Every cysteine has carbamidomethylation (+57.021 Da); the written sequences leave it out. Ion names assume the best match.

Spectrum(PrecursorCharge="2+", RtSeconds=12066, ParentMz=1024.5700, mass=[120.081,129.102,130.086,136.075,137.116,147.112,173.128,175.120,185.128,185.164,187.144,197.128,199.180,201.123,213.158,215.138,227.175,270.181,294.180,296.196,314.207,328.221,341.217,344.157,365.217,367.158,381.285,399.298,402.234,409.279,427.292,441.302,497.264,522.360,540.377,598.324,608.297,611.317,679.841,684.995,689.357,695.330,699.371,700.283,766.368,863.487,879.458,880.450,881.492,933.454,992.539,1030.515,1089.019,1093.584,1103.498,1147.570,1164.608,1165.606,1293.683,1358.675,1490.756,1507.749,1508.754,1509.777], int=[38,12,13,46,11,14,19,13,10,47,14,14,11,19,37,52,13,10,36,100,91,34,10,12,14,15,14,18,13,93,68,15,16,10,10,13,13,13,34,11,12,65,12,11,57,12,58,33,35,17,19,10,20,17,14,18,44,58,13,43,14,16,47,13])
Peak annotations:
147.112  y1 +K
294.180  y2 +F
365.217  y3 +A
608.297  y5 +NE
695.330  y6 +S
766.368  y7 +A
879.458  y8 +L
992.539  y9 +L
1093.584  y10 +T
1164.608  y11 +A
1293.683  y12 +Q[Deamidated]
1508.754  y14 +SQ
213.158  b2 +LV
314.207  b3 +T
427.292  b4 +L
540.377  b5 +I
129.102  y1-H2O
130.086  y1-NH3
1490.756  y14-H2O
296.196  b3-H2O
409.279  b4-H2O
522.360  b5-H2O
185.164  a2
399.298  a4
173.128  internal-VT-CO
185.128  internal-LA
187.144  internal-TL-CO
197.128  internal-TL-H2O
199.180  internal-LI-CO
201.123  internal-VT
215.138  internal-TL
227.175  internal-LI
328.221  internal-TLI
120.081  Imm-F
1165.606  y11 isotope
Top hit: LVTLISQQ[Deamidated]ATLLASNEAFK
ID confidence: 85%
Could also be: LVTLISQ[Deamidated]QATLLASNEAFK, probability 15%
Positional isomers that this scan does not fully resolve.
Modifications: deamidation on Q8; Monoisotopic mass: 2047.1201 Da; Error: +2.6 ppm; Measured neutral mass: 2047.125 Da

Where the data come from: Derived from Homo sapiens. The sample: material: formalin-fixed paraffin-embedded tumor tissue; clinical group: diffuse large B-cell lymphoma; mixed: patient tumor and super-SILAC cell line standard; extract: tryptic peptides, strong anion exchange fractionation. The peptides result from digestion with trypsin. Fragmented by HCD.